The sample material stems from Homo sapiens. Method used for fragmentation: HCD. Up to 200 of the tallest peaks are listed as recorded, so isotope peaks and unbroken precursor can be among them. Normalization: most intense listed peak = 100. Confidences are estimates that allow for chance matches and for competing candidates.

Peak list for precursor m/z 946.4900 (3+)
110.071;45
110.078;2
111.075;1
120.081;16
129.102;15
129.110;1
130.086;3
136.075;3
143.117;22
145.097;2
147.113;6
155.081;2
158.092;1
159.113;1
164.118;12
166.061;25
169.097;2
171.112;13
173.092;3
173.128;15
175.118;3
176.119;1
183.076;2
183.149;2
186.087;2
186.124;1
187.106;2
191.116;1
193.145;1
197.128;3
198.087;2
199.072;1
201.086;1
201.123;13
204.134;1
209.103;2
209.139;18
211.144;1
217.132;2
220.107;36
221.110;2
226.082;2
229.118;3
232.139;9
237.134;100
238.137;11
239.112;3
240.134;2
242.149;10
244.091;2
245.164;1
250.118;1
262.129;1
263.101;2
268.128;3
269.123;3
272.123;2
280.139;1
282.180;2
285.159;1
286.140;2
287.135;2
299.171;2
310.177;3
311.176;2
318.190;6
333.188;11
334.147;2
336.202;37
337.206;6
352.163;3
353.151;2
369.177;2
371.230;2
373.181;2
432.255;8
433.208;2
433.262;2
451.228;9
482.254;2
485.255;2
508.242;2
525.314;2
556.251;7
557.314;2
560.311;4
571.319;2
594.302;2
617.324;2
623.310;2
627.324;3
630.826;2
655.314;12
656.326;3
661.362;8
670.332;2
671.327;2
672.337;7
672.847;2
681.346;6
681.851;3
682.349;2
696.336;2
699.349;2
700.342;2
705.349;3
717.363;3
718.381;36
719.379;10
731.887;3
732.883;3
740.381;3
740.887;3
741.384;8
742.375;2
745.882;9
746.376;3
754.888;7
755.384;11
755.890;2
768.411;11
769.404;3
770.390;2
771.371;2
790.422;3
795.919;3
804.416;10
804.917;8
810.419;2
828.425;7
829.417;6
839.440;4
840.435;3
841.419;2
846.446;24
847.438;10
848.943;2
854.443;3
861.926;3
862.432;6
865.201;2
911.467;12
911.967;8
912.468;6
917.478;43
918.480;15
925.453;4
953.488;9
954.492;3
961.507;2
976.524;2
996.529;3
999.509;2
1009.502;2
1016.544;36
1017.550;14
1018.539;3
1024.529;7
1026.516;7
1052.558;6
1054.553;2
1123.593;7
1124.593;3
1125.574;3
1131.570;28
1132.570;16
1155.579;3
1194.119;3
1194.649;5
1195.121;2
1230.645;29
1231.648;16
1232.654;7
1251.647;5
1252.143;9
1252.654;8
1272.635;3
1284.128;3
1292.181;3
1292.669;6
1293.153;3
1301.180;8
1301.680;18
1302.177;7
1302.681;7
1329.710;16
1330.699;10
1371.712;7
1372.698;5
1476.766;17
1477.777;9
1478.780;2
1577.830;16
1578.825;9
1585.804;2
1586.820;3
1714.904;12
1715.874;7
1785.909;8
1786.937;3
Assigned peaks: 175.12 is y1 +R; 232.14 is y2 +G; 333.19 is y3 +T; 432.26 is y4 +V; 560.31 is y5 +Q; 661.36 is y6 +T; 718.38 is y7 +G; 846.45 is y8 +Q; 917.48 is y9 +A; 1016.54 is y10 +V; 1131.57 is y11 +D; 1230.65 is y12 +V; 1329.71 is y13 +V; 1476.77 is y14 +F; 1577.83 is y15 +T; 1714.90 is y16 +H; 1785.91 is y17 +A; 1194.12 is y23 2+; 1251.65 is y24 2+ +D; 1301.18 is y25 2+ +V; 237.13 is b2 +VH; 336.20 is b3 +V; 451.23 is b4 +D; 508.24 is b5 +G; 655.31 is b6 +F; 768.41 is b7 +I; 839.44 is b8 +A; 953.49 is b9 +N; 1052.56 is b10 +V; 1123.59 is b11 +A; 630.83 is b12 2+ +H; 681.35 is b13 2+ +T; 754.89 is b14 2+ +F; 804.42 is b15 2+ +V; 911.47 is b17 2+ +VD; 996.53 is b19 2+ +VA; 158.09 is y1-NH3; 828.43 is y8-H2O; 829.42 is y8-NH3; 999.51 is y10-NH3; 848.94 is y16-H2O 2+; 1026.52 is y20-H2O 2+; 1292.18 is y25-H2O 2+; 1292.67 is y25-NH3 2+; 318.19 is b3-H2O; 672.34 is b13-H2O 2+; 672.85 is b13-NH3 2+; 745.88 is b14-H2O 2+; 795.92 is b15-NH3 2+; 209.14 is a2; 627.32 is a6; 143.12 is internal VA-CO; 171.11 is internal VA; 173.13 is internal VT-CO; 186.09 is internal AN; 201.12 is internal VT; 209.10 is internal AH; 239.11 is internal HT; 269.12 is internal QGT-H2O; 272.12 is internal VDG; 286.14 is internal DVA; 287.14 is internal QGT; 299.17 is internal IAN; 352.16 is internal HVD; 433.21 is internal DGFI; 110.07 is immonium H; 120.08 is immonium F; 111.08 is immonium H M+1; 238.14 is b2 M+1; 337.21 is b3 M+1; 433.26 is y4 M+1; 681.85 is b13 2+ M+1; 682.35 is b13 2+ M+2; 719.38 is y7 M+1; 755.38 is b14 2+ M+1; 755.89 is b14 2+ M+2; 804.92 is b15 2+ M+1; 911.97 is b17 2+ M+1; 912.47 is b17 2+ M+2; 918.48 is y9 M+1; 954.49 is b9 M+1; 1017.55 is y10 M+1; 1124.59 is b11 M+1; 1132.57 is y11 M+1; 1231.65 is y12 M+1; 1232.65 is y12 M+2; 1252.14 is y24 2+ M+1; 1252.65 is y24 2+ M+2; 1301.68 is y25 2+ M+1; 1302.18 is y25 2+ M+2; 1302.68 is y25 2+ M+3; 1477.78 is y14 M+1; 1478.78 is y14 M+2; 1578.83 is y15 M+1
Proposed peptide: VHVDGFIANVAHTFVVDVAQGTQVTGR
Confidence in the match: 99%
Modifications: none; Elemental formula: C126H197N37O38; Intensity explained: 73%; Bonds covered: 25 of 26; Source protein: Proliferation-associated protein 2G4 (PA2G4, Q9UQ80); Taxon: Homo sapiens; Order taken from the database: V1-H2